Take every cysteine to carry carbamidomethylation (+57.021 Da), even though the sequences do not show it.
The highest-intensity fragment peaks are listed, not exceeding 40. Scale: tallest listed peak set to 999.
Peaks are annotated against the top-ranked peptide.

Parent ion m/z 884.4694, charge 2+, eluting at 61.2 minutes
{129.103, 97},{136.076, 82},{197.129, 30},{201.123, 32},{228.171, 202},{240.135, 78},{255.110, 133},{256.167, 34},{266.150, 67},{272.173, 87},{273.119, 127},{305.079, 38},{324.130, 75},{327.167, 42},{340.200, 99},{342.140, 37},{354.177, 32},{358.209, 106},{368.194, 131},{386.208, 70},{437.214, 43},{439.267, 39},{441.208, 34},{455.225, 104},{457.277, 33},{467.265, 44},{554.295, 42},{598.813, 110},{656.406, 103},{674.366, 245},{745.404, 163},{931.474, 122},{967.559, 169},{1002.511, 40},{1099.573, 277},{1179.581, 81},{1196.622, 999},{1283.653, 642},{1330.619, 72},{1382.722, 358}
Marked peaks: 272.17 y2, 674.37 y6, 745.40 y7, 931.47 y8, 1002.51 y9, 1099.57 y10, 1196.62 y11, 598.81 y11 2+, 1283.65 y12, 1382.72 y13, 273.12 b4, 386.21 b5, 1179.58 y11-NH3, 255.11 b4-H2O, 368.19 b5-H2O, 467.27 b6-H2O, 554.30 b7-H2O, 358.21 a5, 201.12 int. SI, 240.14 int. APA, 266.15 int. PPA
Best candidate: GAGSIVSPPAWAPAFSPR 0.99
Mods: none
Chemical formula: C82H122N22O22
Calculated mass: 1766.9104 Da
Precursor error: +7.8 ppm
Matched intensity: 74%
Cleavages seen: 10 of 17
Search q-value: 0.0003
Taxon: Sordaria macrospora

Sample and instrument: The specimen is from Sordaria macrospora. Recorded for this sample: genotype: wild type; medium: SWG medium. Proteolytic enzyme: trypsin. Spectra were recorded on Q Exactive HF using HCD fragmentation.